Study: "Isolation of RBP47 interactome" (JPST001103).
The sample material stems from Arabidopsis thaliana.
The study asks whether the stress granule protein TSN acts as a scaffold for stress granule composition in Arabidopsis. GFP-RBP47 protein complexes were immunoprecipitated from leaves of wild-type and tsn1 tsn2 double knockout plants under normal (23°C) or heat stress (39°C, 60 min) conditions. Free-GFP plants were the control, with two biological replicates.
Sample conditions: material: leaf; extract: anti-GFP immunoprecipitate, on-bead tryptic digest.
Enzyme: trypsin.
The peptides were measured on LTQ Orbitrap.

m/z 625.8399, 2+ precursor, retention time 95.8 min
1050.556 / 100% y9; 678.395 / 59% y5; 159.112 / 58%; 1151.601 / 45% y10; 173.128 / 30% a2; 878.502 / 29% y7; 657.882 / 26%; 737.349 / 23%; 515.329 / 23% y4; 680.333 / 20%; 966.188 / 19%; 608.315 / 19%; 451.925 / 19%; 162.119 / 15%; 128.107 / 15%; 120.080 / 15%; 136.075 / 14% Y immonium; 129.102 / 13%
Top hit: VTGDSIYNLLR (confident, 99%)
Intensity explained: 55%
Bonds covered: 5 of 10
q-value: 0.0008
Order taken from the database: G3-D4, S5-I6, N8-R11